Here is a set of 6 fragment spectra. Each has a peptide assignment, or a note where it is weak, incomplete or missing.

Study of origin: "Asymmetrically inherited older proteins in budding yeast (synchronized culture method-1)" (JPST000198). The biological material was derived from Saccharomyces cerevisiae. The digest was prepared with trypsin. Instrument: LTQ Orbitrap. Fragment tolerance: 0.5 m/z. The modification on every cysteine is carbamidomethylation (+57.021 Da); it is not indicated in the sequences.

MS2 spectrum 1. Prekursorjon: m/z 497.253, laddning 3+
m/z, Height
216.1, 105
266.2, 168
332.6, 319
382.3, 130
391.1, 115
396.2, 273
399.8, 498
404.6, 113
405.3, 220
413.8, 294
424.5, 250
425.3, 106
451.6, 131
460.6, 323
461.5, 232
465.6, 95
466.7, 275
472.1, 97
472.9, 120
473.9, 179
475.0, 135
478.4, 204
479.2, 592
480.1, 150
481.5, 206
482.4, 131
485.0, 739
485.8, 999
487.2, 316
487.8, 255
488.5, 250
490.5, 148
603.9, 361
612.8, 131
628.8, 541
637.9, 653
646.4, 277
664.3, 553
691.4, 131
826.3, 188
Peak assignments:
  637.9 y10++
  664.3 y6
  603.9 b10-H2O++
  332.6 y6++
  413.8 b6++
  487.8 y8++
  826.3 b6
  266.2 y2
  612.8 b10++
  404.6 b6-H2O++
  216.1 b2
Sequence: TNYHYFPTAELK(+6.02) (likely)

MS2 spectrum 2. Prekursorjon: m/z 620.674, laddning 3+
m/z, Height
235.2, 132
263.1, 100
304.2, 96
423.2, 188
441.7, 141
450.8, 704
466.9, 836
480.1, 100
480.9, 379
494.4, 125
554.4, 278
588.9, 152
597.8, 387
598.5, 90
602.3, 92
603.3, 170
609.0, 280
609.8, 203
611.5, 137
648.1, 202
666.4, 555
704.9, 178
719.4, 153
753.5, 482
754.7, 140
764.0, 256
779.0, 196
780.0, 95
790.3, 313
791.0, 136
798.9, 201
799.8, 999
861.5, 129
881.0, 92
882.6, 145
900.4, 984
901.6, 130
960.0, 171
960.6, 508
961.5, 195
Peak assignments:
  900.4 y8
  450.8 y8++
  666.4 y6
  960.6 b9
  753.5 y7
  597.8 b11++
  480.9 b9++
  554.4 b10++
  961.5 b9 iso1
  588.9 b11-H2O++
  901.6 y8 iso1
  494.4 y4
Sequence: SADNIK(+4.03)TLLFSATLDDK(+4.03) (possible)

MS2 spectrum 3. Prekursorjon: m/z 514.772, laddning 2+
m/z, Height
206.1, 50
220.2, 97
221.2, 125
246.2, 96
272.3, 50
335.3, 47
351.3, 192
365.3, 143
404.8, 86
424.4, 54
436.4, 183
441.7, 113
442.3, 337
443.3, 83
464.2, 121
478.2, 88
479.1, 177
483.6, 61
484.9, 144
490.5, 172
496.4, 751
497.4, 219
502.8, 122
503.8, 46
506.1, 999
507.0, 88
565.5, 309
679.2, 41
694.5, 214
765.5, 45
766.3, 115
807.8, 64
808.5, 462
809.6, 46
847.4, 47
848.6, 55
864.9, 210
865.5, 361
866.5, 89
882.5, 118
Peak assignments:
  506.1 precursor-H2O++
  808.5 y7
  865.5 y8
  565.5 y5
  694.5 y6
  436.4 y4
  365.3 y3
  221.2 b2
  464.2 b4
  866.5 y8 iso1
  404.8 y7++
  424.4 y8-H2O++
  335.3 b3
  847.4 y8-H2O
  809.6 y7 iso1
Sequence: YGNEEALVK(+6.02) (confident)
PTMs: a heavy SILAC label on K9; Share of listed intensity explained: 48%; Bonds covered: 6 of 8

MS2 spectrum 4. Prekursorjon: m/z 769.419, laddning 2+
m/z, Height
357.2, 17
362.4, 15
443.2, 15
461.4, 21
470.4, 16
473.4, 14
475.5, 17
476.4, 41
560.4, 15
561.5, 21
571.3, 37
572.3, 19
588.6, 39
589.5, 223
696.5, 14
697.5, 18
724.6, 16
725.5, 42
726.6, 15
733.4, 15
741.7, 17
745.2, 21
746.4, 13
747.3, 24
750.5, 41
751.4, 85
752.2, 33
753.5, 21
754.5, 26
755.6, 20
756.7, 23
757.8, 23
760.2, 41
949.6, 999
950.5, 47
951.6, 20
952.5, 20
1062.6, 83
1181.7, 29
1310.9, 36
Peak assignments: nothing assigned
Sequence: not identified

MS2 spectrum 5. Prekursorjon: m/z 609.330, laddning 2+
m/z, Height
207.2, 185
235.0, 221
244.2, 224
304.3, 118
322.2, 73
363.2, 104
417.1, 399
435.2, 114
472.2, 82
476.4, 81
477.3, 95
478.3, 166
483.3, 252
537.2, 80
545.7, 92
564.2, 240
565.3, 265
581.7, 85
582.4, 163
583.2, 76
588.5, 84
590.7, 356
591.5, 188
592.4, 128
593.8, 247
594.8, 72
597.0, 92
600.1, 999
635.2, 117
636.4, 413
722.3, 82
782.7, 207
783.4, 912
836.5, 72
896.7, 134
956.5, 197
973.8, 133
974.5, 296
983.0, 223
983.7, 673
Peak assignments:
  600.1 precursor-H2O++
  783.4 y7
  983.7 y9
  636.4 y6
  417.1 b4-H2O
  565.3 y5
  564.2 b5-H2O
  235.0 b2
  207.2 a2
  478.3 y4
  582.4 b5
  896.7 y8
  304.3 b3-H2O
  635.2 b6-H2O
  435.2 b4
  363.2 y3
  722.3 b7-H2O
  322.2 b3
Sequence: SFSIFASDLPK(+6.02) (confident)
PTMs: a heavy SILAC label on K11; Share of listed intensity explained: 62%; Bonds covered: 7 of 10

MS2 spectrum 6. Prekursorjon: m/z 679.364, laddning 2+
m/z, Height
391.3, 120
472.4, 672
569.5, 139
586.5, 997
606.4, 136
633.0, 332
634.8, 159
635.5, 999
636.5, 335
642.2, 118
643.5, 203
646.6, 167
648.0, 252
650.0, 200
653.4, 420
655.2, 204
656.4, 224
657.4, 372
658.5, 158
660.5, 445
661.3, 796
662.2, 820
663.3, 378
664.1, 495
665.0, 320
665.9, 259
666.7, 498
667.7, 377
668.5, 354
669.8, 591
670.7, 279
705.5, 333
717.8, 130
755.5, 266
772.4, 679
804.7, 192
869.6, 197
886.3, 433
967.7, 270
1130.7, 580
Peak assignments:
  1130.7 y9
  653.4 b5
  705.5 y6
  967.7 y8
  804.7 y7
  391.3 b3
Sequence: NIYYVLNPNNK(+6.02) (possible)